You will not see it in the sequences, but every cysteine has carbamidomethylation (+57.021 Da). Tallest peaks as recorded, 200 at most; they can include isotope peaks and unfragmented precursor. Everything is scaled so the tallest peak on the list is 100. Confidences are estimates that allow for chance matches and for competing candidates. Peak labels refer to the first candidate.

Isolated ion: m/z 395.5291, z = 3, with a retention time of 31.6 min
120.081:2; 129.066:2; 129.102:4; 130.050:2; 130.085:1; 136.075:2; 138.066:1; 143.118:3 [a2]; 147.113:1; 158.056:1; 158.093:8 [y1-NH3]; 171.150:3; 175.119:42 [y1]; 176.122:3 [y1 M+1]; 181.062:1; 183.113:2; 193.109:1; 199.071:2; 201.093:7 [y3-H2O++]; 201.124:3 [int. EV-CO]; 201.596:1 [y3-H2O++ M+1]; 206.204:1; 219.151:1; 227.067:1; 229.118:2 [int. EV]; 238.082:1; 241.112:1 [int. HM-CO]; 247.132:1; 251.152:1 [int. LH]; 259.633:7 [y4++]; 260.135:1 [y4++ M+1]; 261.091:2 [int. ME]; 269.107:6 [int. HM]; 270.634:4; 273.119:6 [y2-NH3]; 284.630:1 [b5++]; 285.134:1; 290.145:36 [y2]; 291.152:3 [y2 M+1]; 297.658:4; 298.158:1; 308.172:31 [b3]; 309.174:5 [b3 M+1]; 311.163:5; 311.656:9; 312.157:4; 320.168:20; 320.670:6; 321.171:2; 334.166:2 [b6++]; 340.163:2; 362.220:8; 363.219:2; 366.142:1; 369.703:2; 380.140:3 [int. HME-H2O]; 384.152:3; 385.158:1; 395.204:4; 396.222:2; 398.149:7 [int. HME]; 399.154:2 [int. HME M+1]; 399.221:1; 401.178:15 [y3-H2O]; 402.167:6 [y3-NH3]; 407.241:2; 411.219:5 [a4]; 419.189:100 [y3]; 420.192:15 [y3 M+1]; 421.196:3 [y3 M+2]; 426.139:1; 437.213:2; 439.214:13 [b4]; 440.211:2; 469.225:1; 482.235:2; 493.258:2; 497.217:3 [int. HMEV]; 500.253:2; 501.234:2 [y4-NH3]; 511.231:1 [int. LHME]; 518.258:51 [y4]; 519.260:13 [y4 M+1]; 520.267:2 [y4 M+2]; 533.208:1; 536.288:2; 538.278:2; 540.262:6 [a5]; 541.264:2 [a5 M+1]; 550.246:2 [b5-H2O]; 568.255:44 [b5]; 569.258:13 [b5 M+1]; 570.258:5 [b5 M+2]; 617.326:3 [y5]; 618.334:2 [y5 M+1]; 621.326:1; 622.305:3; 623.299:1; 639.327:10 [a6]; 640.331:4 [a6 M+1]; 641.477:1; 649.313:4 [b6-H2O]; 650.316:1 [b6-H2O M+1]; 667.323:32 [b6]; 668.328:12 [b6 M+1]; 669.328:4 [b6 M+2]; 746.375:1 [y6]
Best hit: GLHMEVVEDR [very high]
Modifications: none
Molecular formula: C49H81N15O17S
Calculated monoisotopic mass: 1183.5656 Da
Precursor error: -0.1 ppm
Bonds covered: 7 of 9
Observed mass: 1183.565 Da
Order not fixed by the main ion series: G1-H3

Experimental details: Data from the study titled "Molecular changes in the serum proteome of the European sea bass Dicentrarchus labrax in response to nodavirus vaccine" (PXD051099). organism=Dicentrarchus labrax. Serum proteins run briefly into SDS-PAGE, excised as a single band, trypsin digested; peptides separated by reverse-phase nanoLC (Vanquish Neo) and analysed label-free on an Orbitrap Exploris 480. Sample conditions: material: blood serum. Protein cleavage by trypsin. The instrument in this experiment was Orbitrap Exploris 480.